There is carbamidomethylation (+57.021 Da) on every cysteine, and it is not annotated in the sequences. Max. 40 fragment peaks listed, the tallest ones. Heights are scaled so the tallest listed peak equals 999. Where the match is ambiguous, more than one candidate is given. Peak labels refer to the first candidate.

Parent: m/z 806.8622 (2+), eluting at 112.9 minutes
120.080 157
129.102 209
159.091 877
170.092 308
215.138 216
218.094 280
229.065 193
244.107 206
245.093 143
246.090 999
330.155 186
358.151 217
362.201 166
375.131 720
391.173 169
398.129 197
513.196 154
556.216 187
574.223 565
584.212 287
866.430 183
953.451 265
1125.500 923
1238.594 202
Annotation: 246.090: b2; 1125.500: y11; 375.131: b3; 218.094: a2; 953.451: y9; 129.102: y1-H2O; 1238.594: y12; 229.065: b2-NH3; 866.430: y8; 362.201: y4; 120.080: imm(F)
Suggested sequence: NMEIGDSLFDEAGSK, 0.90
Calculated mass: 1611.7087 Da
Taxon: Plasmodium berghei
Precursor neutral mass: 1611.710 Da

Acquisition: For digestion, trypsin was used. Which instrument? Q Exactive Plus.